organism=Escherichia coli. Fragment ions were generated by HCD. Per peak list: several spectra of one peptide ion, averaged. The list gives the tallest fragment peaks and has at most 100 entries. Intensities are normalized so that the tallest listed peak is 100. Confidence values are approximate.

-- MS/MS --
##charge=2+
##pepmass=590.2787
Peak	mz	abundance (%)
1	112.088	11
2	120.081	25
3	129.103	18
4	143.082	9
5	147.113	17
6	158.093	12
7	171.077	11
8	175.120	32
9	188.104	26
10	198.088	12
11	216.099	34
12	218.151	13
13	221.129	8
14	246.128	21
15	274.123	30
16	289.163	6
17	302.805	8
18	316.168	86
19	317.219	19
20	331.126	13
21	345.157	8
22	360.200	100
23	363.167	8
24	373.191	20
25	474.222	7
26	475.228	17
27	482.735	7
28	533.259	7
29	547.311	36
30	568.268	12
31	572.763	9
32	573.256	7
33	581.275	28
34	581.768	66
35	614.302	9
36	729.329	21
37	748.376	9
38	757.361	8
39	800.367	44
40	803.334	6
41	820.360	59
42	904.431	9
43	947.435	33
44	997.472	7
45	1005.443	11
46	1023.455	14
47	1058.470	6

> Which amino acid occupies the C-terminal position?
Residue: arginine (R).

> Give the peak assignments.
  175.120 y1
  289.163 y3
  360.200 y4
  475.228 y5
  316.168 y6++
  482.735 y9++
  533.259 y10++
  216.099 b2
  363.167 b3
  820.360 b7
  1005.443 b10
  158.093 y1-NH3
  614.302 y6-NH3
  729.329 y7-NH3
  800.367 y8-NH3
  947.435 y9-NH3
  474.222 y9-NH3++
  198.088 b2-H2O
  345.157 b3-H2O
  803.334 b7-NH3
  188.104 a2
  581.275 precursor-H2O++
  581.768 precursor-NH3++
  112.088 R-NH3 immonium
  120.081 F immonium

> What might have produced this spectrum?
#1 NTFADRDAGGR, probability 99%